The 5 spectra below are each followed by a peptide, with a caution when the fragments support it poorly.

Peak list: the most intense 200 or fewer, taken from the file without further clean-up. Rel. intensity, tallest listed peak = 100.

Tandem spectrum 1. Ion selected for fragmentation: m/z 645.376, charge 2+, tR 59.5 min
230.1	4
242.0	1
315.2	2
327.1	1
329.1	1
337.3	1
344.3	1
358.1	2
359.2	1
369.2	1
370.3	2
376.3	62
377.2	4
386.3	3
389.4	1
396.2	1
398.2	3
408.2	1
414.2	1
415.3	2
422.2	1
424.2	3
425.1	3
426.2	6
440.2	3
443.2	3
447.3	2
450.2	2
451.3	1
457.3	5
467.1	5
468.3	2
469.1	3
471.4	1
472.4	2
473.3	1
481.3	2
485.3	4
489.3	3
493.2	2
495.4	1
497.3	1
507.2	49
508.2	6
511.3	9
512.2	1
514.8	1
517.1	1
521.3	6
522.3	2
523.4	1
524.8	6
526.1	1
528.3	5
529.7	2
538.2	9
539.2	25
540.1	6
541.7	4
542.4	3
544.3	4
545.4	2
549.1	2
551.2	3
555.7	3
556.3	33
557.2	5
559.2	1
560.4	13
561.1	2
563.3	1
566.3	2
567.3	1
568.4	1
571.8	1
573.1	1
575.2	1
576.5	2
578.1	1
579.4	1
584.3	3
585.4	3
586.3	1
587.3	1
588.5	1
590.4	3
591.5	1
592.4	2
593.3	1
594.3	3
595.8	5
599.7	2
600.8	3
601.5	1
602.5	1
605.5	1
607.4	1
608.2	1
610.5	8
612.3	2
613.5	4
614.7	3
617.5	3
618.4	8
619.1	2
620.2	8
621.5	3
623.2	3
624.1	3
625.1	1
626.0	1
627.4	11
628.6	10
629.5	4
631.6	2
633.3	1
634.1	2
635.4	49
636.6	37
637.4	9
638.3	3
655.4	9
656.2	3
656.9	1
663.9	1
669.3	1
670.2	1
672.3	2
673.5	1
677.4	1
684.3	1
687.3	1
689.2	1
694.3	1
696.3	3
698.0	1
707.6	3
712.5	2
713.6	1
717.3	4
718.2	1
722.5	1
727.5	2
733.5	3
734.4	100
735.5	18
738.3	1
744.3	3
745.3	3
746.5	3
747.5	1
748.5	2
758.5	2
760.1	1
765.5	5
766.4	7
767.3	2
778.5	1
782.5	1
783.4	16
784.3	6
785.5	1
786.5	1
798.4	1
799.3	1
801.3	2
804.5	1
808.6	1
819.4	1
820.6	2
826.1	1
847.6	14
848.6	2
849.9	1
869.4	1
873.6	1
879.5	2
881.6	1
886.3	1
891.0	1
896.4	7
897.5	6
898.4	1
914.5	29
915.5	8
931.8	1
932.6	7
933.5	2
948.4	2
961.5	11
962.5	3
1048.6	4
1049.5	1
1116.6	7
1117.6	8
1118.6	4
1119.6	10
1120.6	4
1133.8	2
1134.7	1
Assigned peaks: 376.3 [y1+]; 507.2 [y2+]; 635.4 [y3+]; 734.4 [y4+]; 847.6 [y5+]; 961.5 [y6+]; 1048.6 [y7+]; 1119.6 [y8+]; 560.4 [y8++]; 443.2 [b5+]; 556.3 [b6+]; 655.4 [b7+]; 783.4 [b8+]; 914.5 [b9+]; 489.3 [y2-H2O+]; 425.1 [b5-H2O+]; 426.2 [b5-NH3+]; 538.2 [b6-H2O+]; 539.2 [b6-NH3+]; 765.5 [b8-H2O+]; 766.4 [b8-NH3+]; 896.4 [b9-H2O+]; 627.4 [a7+]; 377.2 [y1+ M+1]; 508.2 [y2+ M+1]; 540.1 [b6-NH3+ M+1]; 557.2 [b6+ M+1]; 656.2 [b7+ M+1]; 735.5 [y4+ M+1]; 767.3 [b8-NH3+ M+1]; 784.3 [b8+ M+1]; 848.6 [y5+ M+1]; 915.5 [b9+ M+1]; 962.5 [y6+ M+1]; 1049.5 [y7+ M+1]; 1120.6 [y8+ M+1]
Leading candidate: VAASNIVQMK(+229.16)
How sure: 0.99
Explained intensity: 57% | Bond coverage: 8 of 9

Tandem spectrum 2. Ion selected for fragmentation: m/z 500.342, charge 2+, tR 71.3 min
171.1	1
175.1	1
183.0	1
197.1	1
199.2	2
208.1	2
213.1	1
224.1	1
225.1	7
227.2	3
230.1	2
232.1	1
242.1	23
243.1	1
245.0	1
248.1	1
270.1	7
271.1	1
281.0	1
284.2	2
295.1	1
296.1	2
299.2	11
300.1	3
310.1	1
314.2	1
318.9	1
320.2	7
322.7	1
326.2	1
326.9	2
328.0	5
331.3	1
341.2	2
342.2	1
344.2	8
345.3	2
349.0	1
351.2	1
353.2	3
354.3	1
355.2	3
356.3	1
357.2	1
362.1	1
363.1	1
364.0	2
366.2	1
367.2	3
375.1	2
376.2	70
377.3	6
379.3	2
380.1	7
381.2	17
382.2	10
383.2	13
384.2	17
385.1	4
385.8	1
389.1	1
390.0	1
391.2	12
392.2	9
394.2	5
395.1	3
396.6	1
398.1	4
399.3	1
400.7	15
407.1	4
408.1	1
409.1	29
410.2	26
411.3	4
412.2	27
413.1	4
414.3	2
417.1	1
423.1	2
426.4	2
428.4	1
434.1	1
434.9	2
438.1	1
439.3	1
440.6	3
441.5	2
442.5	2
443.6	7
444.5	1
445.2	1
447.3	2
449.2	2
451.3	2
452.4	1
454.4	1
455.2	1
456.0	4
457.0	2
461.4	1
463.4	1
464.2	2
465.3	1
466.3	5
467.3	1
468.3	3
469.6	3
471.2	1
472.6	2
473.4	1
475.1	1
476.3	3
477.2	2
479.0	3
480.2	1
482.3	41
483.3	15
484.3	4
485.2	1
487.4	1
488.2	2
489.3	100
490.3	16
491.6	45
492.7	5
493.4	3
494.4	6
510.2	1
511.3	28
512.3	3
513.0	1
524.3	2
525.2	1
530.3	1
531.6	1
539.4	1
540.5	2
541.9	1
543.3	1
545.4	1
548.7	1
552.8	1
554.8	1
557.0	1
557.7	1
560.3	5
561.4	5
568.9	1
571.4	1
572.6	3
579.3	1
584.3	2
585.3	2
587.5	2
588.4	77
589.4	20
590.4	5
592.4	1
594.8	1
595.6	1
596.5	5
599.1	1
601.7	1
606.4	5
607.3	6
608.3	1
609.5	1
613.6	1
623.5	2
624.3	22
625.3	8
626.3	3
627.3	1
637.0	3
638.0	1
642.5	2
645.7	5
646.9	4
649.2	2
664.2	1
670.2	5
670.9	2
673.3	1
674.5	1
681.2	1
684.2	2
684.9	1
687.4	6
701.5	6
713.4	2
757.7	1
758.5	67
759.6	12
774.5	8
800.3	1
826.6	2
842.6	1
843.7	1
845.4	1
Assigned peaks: 376.2 [y1+]; 489.3 [y2+]; 588.4 [y3+]; 701.5 [y4+]; 758.5 [y5+]; 242.1 [b2+]; 299.2 [b3+]; 412.2 [b4+]; 511.3 [b5+]; 624.3 [b6+]; 225.1 [b2-NH3+]; 394.2 [b4-H2O+]; 606.4 [b6-H2O+]; 384.2 [a4+]; 491.6 [precursor-H2O++]; 377.3 [y1+ M+1]; 413.1 [b4+ M+1]; 490.3 [y2+ M+1]; 512.3 [b5+ M+1]; 589.4 [y3+ M+1]; 625.3 [b6+ M+1]; 759.6 [y5+ M+1]
Leading candidate: LQGLVLK(+229.16)
How sure: 0.99
Explained intensity: 52% | Bond coverage: 5 of 6

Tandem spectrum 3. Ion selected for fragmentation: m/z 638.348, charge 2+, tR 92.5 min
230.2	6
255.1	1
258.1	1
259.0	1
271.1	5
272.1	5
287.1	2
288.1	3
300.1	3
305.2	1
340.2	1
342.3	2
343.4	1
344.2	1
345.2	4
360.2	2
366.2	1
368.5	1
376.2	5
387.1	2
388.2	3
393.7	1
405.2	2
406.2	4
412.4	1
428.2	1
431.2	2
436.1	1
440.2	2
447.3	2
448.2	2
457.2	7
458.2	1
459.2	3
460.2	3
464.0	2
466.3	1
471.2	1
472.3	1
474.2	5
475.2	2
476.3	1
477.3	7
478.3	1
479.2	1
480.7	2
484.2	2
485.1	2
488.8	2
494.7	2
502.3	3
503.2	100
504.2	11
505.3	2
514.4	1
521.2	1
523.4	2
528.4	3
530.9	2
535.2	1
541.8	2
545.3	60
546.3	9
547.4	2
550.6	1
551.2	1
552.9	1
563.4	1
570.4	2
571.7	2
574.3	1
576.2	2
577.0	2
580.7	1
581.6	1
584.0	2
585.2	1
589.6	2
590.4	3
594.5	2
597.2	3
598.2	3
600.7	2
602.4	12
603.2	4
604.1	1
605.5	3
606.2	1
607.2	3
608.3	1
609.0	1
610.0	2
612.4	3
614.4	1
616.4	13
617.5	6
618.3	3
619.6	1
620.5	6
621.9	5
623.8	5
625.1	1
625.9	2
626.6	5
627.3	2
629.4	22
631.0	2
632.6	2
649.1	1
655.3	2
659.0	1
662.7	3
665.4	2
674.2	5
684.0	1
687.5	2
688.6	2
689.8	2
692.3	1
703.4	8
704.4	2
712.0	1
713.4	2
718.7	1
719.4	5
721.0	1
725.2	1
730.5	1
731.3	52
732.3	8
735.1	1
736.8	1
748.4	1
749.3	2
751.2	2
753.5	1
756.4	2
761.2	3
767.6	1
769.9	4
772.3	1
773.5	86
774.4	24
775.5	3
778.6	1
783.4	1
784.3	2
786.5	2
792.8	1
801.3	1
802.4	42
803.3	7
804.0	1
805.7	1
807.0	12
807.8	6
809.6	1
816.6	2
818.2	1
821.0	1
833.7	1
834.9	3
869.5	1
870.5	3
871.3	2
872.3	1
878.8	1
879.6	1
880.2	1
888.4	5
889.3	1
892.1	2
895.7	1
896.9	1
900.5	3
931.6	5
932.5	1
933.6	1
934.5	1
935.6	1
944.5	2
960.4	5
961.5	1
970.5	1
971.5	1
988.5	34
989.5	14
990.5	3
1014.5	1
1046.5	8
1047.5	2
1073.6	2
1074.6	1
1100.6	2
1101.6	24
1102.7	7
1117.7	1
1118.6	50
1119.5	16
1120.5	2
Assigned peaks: 474.2 [y3+]; 545.3 [y4+]; 773.5 [y6+]; 888.4 [y7+]; 989.5 [y8+]; 287.1 [b1+]; 388.2 [b2+]; 503.2 [b3+]; 602.4 [b4+]; 731.3 [b5+]; 802.4 [b6+]; 988.5 [b7+]; 1101.6 [b8+]; 271.1 [y2-NH3+]; 756.4 [y6-NH3+]; 870.5 [y7-H2O+]; 360.2 [a2+]; 629.4 [precursor-H2O++]; 504.2 [b3+ M+1]; 546.3 [y4+ M+1]; 603.2 [b4+ M+1]; 732.3 [b5+ M+1]; 774.4 [y6+ M+1]; 803.3 [b6+ M+1]; 871.3 [y7-H2O+ M+1]; 889.3 [y7+ M+1]; 990.5 [y8+ M+1]; 1102.7 [b8+ M+1]
Leading candidate: (+229.16)-GTDVQ(+0.98)AWIR
How sure: 0.99
Explained intensity: 56% | Bond coverage: 8 of 8

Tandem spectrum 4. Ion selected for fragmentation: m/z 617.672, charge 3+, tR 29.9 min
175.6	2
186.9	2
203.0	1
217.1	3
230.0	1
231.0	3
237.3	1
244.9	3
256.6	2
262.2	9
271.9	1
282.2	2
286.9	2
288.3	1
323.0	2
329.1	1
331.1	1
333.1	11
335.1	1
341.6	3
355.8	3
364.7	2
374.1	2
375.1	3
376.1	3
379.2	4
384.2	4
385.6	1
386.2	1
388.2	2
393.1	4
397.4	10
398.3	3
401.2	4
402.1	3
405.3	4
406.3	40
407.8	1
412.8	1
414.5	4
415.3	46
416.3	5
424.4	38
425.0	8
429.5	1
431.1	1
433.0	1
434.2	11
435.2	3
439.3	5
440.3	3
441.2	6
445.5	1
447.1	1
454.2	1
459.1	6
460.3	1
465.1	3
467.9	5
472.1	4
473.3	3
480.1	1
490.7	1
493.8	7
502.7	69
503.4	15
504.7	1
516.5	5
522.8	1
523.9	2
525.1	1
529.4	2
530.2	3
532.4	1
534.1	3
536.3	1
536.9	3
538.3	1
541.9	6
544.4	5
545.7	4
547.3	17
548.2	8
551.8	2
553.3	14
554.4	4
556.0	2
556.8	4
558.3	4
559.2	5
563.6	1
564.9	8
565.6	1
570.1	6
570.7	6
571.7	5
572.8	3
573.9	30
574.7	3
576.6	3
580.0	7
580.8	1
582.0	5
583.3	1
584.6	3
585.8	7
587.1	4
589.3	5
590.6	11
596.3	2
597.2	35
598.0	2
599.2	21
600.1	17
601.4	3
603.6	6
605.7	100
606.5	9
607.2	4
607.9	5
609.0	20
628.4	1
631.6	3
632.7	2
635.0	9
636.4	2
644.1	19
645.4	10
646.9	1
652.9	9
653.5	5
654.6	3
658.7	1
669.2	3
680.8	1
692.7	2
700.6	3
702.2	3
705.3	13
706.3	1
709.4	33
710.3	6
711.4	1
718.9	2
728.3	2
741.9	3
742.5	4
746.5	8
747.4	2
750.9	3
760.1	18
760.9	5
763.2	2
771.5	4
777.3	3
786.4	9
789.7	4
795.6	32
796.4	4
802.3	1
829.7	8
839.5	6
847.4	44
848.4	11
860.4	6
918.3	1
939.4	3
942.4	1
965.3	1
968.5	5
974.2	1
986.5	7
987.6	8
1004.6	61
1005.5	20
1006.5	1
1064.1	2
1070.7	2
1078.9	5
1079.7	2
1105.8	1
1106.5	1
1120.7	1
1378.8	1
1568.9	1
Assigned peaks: 262.2 [y2+]; 333.1 [y3+]; 434.2 [y4+]; 547.3 [y5+]; 705.3 [y7+]; 1004.6 [y10+]; 502.7 [y10++]; 553.3 [y11++]; 645.4 [b4+]; 746.5 [b5+]; 847.4 [b6+]; 424.4 [b6++]; 573.9 [b9++]; 652.9 [b11++]; 709.4 [b12++]; 760.1 [b13++]; 795.6 [b14++]; 644.1 [b11-H2O++]; 786.4 [b14-H2O++]; 435.2 [y4+ M+1]; 548.2 [y5+ M+1]; 706.3 [y7+ M+1]; 747.4 [b5+ M+1]; 848.4 [b6+ M+1]; 1005.5 [y10+ M+1]
Leading candidate: K(+229.16)ADTTTPTTSAITASR
How sure: 0.90
Other candidates: (+229.16)-KADTTTPTTSAITASR, 0.05
Localization is not certain.
Explained intensity: 40% | Bond coverage: 8 of 15

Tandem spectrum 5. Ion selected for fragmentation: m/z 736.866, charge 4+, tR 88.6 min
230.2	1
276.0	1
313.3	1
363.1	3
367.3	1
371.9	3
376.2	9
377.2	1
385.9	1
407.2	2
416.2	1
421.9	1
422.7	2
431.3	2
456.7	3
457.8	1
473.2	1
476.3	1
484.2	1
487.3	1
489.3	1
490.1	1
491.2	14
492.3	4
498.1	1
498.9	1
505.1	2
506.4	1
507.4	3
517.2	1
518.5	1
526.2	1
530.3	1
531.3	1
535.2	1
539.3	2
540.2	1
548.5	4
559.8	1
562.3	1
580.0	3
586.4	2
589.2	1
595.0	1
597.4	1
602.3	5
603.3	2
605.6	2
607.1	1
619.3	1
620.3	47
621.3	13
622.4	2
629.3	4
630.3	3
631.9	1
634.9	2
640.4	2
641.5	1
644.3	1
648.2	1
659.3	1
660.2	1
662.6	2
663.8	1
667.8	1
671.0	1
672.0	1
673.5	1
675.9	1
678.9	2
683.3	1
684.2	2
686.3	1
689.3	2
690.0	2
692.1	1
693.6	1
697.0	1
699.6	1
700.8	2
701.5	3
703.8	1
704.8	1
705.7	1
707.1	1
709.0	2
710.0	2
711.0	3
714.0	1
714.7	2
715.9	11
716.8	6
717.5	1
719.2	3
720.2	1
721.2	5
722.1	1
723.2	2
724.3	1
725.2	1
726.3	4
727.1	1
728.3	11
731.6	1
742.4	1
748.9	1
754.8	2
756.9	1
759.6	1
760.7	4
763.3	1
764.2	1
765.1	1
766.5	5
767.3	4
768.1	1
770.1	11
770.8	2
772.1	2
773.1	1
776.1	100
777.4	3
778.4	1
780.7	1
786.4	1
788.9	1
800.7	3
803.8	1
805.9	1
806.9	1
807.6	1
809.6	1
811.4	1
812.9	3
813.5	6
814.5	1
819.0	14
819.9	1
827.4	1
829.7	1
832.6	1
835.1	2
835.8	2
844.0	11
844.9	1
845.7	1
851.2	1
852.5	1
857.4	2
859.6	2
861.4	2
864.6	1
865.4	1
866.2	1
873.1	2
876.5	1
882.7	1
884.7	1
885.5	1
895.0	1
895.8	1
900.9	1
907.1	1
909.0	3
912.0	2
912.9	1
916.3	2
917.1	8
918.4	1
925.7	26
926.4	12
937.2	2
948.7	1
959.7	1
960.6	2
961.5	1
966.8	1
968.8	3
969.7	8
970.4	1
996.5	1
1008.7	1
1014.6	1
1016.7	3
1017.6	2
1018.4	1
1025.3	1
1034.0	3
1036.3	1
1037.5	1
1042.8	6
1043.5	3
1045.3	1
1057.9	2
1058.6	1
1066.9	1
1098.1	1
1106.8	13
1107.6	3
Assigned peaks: 376.2 [y1+]; 491.2 [y2+]; 620.3 [y3+]; 629.3 [b4+]; 813.5 [b6+]; 844.0 [b14++]; 925.7 [b15++]; 1106.8 [b18++]; 602.3 [y3-H2O+]; 819.0 [y12-H2O++]; 377.2 [y1+ M+1]; 492.3 [y2+ M+1]; 621.3 [y3+ M+1]; 814.5 [b6+ M+1]
Leading candidate: (+229.16)-N(+0.98)NVAIAVTYNHDGSYSM(+15.99)QIEDK(+229.16)
How sure: 0.65
Other candidates: (+229.16)-NN(+0.98)VAIAVTYNHDGSYSM(+15.99)QIEDK(+229.16), 0.30
Localization is not certain.

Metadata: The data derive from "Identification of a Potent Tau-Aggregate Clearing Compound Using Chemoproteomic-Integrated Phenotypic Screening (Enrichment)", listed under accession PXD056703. The biological source of the sample is Homo sapiens. Sample details: strain: SH-SY5Y; material: cell lysate; extract: streptavidin enrichment of probe-labelled proteins. Digestion protease: trypsin. Spectra were recorded on Orbitrap Fusion Lumos using CID fragmentation. Fragment tolerance: 0.5 m/z.